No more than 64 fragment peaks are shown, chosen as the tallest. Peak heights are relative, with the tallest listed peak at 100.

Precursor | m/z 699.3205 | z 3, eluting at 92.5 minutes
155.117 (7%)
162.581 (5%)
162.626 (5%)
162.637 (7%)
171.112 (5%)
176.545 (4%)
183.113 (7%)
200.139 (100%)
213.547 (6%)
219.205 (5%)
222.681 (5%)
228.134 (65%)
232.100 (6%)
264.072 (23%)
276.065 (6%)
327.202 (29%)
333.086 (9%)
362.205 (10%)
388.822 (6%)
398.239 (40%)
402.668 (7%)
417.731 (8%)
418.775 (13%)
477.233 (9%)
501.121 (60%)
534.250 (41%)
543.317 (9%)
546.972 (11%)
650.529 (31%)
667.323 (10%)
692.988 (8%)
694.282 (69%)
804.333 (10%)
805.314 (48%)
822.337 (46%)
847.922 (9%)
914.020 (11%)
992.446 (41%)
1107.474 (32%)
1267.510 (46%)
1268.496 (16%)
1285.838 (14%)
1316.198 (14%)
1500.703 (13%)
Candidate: NIVAVGAGFC[Carbamidomethyl]DGLQC[Carbamidomethyl]GDNTK, secure
Matched intensity: 66% | Bonds covered: 11 of 19 | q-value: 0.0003 | Measured neutral mass: 2094.940 Da | Order not shown by the fragments: N1-I2, V5-F9, G12-L13, N18-K20
Labelled peaks: internal-VA 171.112 | a2 200.139 | b2 228.134 | internal-C[Carbamidomethyl]D 276.065 | b3 327.202 | internal-C[Carbamidomethyl]DG 333.086 | y3 362.205 | b4 398.239 | y7-H2O²⁺ 402.668 | y4 477.233 | y5 534.250 | y6 694.282 | y7-H2O 804.333 | y7-NH3 805.314 | y7 822.337 | y9 992.446 | y10 1107.474 | y11 1267.510

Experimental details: Organism: Carassius carassius. Sample details: material: brain; extract: phosphopeptides (TiO2 enrichment). Protein cleavage by trypsin. Measurements were performed with Q Exactive as the instrument.